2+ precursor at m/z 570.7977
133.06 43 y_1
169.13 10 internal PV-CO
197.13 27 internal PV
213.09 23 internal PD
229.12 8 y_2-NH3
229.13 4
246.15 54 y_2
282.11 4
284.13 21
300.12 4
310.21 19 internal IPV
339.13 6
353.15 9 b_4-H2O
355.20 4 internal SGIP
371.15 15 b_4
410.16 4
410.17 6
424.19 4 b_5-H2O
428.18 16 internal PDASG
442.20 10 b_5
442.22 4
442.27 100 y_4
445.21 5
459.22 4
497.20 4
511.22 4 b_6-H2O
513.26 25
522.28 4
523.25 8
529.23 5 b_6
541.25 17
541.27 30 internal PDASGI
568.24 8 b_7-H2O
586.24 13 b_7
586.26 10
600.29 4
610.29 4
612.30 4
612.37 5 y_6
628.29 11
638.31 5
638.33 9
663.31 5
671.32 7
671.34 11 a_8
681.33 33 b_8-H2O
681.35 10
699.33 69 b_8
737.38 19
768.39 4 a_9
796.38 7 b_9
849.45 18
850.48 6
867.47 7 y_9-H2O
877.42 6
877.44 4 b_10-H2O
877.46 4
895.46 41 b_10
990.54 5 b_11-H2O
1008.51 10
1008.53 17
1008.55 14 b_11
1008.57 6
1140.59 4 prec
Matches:
1. ASPDASGIPVIN (99%)
Modifications: none | Chemical formula: C49H81N13O18 | Calculated monoisotopic mass: 1139.5823 Da | Cleavages seen: 8 of 11 | Protein match: Type 2 phosphatidylinositol 4,5-bisphosphate 4-phosphatase (PIP4P2, Q8N4L2) | Species: Homo sapiens | Precursor neutral mass: 1139.581 Da | Order not shown by the fragments: A1-D4

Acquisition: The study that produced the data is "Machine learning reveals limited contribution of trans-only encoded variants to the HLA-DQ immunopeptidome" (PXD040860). The sample derives from Homo sapiens. Take into account that no protease digestion was applied to these peptides. Instrument | TripleTOF 5600.